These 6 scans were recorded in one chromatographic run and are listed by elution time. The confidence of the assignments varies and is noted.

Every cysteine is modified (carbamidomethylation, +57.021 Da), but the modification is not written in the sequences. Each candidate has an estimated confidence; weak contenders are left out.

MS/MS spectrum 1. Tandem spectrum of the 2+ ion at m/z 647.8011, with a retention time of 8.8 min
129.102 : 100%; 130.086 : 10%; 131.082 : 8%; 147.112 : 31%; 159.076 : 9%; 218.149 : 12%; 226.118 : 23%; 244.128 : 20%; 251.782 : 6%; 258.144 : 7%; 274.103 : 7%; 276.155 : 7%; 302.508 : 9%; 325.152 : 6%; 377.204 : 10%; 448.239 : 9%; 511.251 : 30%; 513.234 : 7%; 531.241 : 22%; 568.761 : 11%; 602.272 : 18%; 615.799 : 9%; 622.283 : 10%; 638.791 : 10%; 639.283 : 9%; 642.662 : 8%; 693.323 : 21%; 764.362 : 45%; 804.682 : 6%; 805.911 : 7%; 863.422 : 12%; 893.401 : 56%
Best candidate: SADKEAAM[Oxidation]PTEK isolated at M+1
ID confidence: 0.98
Not ruled out: nothing close
Theoretical neutral mass: 1292.5918 Da; Bonds covered: 7 of 11; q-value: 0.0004; Source protein: Uncharacterized protein (A0A7M7IMA8); Stretches of unproven order: S1-A2, K4-E5, A7-P9
Annotation: y1-H2O+ 129.102, y1-NH3+ 130.086, a2+ 131.082, y1+ 147.112, b2+ 159.076, y2-H2O+ 258.144, b3+ 274.103, y2+ 276.155, y3+ 377.204, b5-H2O+ 513.234, b5+ 531.241, b6+ 602.272, precursor-NH3++ 638.791

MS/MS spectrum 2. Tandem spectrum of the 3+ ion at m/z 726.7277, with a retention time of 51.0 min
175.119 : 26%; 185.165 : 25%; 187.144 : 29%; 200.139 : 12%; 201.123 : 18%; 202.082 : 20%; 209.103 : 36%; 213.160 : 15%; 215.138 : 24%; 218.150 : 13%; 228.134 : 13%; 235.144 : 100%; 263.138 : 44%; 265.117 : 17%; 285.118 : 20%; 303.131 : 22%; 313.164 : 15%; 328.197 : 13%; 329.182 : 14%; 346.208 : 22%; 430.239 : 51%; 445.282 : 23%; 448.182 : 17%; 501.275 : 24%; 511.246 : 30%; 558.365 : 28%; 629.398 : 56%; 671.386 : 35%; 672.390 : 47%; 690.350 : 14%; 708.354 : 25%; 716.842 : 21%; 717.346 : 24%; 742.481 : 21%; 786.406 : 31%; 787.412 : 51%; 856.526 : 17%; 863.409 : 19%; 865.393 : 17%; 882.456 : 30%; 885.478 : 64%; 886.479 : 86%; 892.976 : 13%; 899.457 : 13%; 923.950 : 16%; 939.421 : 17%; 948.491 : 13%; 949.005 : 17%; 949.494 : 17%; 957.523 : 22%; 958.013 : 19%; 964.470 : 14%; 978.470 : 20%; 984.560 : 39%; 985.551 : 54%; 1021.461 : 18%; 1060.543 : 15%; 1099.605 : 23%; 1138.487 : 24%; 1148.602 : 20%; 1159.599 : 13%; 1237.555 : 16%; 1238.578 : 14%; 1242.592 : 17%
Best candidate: VYETNKTQIDQNLALVQAK isolated at M+2
ID confidence: 0.99
Not ruled out: nothing close
Theoretical neutral mass: 2175.1535 Da; Bonds covered: 10 of 18; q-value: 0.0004; Stretches of unproven order: V1-Y2, E3-Q8, D10-Q11, A18-K19
Annotation: y2-H2O+ 200.139, y2-NH3+ 201.123, y2+ 218.150, a2+ 235.144, b2+ 263.138, y3-H2O+ 328.197, y3-NH3+ 329.182, y3+ 346.208, y4+ 445.282, y5+ 558.365, y6+ 629.398, b6-H2O+ 717.346, y7+ 742.481, y8+ 856.526, y17-NH3++ 949.005, y17++ 957.523, b8+ 964.470, b9-NH3+ 1060.543, y10+ 1099.605

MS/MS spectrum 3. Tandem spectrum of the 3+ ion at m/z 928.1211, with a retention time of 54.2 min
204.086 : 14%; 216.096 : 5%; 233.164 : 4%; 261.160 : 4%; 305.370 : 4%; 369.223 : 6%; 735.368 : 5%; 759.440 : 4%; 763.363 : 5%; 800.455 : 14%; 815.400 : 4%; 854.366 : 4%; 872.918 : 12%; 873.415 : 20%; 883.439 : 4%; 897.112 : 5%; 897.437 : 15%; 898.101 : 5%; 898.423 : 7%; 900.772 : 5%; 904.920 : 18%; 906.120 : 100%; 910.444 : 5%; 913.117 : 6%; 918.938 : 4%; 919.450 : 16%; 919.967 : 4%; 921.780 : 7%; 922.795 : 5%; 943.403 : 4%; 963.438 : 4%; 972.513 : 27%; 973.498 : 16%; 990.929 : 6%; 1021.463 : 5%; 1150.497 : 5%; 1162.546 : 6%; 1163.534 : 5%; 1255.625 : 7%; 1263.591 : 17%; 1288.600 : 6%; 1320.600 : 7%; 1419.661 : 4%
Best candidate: M[Oxidation]FTFERDQLGQRPADGDTGTPGLVR isolated at M+2
ID confidence: 0.60
Not ruled out: nothing close
Annotation: b12++ 763.363, y8+ 800.455, b15++ 904.920, precursor-CH4SO+++ 906.120, precursor-NH3+++ 921.780, b7+ 943.403, y10+ 972.513, b17++ 990.929, y13+ 1255.625

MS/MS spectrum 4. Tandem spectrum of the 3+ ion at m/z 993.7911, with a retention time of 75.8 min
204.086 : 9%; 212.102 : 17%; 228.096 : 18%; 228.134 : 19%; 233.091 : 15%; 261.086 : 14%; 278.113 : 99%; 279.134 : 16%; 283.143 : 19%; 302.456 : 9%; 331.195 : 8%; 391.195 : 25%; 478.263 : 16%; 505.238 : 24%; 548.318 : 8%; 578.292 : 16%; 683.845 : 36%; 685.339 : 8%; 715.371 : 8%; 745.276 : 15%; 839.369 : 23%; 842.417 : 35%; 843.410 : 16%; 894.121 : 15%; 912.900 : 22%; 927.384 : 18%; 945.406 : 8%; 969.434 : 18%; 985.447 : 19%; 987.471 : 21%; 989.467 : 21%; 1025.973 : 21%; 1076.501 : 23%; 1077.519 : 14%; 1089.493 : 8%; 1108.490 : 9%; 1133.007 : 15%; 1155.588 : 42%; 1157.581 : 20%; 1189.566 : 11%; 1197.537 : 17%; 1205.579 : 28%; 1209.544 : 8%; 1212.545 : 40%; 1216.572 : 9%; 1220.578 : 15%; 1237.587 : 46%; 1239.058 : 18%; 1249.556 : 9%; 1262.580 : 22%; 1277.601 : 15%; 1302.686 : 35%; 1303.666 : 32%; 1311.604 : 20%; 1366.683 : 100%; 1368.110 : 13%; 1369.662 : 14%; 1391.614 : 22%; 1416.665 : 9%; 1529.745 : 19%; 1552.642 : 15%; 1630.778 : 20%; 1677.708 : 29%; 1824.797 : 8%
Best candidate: YNLNPICGSDDVTYPNPSM[Oxidation]LYCIKK isolated at M+1
ID confidence: 0.70
Not ruled out: nothing close
Annotation: b2-NH3+ 261.086, b2+ 278.113, b3+ 391.195, b4+ 505.238, y4+ 548.318, y9++ 578.292, y11++ 683.845, b6+ 715.371, precursor-H2O+++ 987.471, y9+ 1155.588, y21-CH4SO++ 1205.579, y21++ 1237.587, y11-CH4SO+ 1302.686, y11+ 1366.683, y12+ 1529.745, y13+ 1630.778

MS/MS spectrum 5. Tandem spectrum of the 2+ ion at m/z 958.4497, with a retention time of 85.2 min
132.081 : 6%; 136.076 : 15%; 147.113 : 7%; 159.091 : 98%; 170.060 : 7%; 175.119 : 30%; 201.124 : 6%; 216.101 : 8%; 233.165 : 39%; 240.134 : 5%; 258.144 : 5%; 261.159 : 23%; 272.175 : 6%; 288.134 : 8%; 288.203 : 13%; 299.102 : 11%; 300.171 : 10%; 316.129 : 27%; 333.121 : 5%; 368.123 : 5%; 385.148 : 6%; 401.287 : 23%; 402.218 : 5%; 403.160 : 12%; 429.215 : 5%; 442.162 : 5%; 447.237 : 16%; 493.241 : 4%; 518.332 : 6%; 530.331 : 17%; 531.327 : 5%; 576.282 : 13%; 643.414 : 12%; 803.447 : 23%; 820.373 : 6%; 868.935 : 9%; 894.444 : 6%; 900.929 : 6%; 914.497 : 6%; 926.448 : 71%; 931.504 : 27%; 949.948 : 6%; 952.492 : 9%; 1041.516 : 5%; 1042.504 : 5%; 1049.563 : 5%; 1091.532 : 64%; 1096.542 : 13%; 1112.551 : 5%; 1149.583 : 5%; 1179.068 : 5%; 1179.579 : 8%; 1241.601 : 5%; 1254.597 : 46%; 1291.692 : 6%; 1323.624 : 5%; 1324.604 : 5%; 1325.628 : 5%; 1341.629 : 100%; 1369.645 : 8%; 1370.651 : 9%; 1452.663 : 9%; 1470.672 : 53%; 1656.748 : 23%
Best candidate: NAM[Oxidation]NVEQAFMTMAAEIK isolated at M+1
ID confidence: 0.50
Not ruled out: nothing close
Annotation: y1+ 147.113, b3+ 333.121, y8+ 894.444, y16++ 900.929, y9+ 1041.516, y10+ 1112.551, y12+ 1369.645, y12+ isotope 1370.651

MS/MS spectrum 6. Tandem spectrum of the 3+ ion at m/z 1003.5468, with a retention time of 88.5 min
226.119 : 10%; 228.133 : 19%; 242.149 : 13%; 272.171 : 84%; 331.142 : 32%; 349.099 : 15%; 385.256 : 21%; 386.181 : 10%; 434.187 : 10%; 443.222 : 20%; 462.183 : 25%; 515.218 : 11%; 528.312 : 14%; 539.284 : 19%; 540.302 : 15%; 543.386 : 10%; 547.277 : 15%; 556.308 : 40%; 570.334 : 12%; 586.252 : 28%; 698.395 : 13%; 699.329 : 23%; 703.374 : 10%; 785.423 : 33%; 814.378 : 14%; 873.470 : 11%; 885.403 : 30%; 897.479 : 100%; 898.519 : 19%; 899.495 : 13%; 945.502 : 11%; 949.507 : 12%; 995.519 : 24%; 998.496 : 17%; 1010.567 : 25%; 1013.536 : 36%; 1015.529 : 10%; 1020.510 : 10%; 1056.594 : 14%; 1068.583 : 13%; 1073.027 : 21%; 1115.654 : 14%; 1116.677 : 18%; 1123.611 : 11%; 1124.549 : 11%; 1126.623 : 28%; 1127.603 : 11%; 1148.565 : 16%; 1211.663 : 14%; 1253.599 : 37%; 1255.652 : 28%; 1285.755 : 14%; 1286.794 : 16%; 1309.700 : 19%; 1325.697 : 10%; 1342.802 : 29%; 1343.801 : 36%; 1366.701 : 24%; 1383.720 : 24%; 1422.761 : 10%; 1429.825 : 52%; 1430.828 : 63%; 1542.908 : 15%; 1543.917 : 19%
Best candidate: TLNNIPLSLESLTNLQELDLSQNALPR isolated at M+2
ID confidence: 0.85
Not ruled out: nothing close
Theoretical neutral mass: 3005.6033 Da; Bonds covered: 12 of 26; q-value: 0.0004; Source protein: Gelsolin-like domain-containing protein (100115570, A0A7M7G1M0); Stretches of unproven order: T1-N4, P6-L15, N23-A24, P26-R27
Annotation: y2+ 272.171, y3+ 385.256, b4+ 443.222, a5+ 528.312, b5-NH3+ 539.284, int(PLSLE) 540.302, b5+ 556.308, y5+ 570.334, y6+ 698.395, y7+ 785.423, y8+ 898.519, y9-H2O+ 995.519, y9+ 1013.536, y10+ 1126.623, y11+ 1255.652, y12-NH3+ 1366.701, y12+ 1383.720

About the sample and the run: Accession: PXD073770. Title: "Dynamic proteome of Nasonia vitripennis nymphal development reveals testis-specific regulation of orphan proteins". Material from Nasonia vitripennis was analysed. Proteomic profiling of heads, legs and testes of Nasonia vitripennis males across four successive pupal stages (white, red-eyed white, bicolor, black nymph), with a focus on testis differentiation. Each tissue and stage was sampled as three independent pools of 64 wasps. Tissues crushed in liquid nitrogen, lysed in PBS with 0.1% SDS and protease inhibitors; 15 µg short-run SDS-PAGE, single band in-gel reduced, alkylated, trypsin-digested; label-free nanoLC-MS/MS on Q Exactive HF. Proteolytic enzyme: trypsin. Acquisition was done on Q Exactive HF.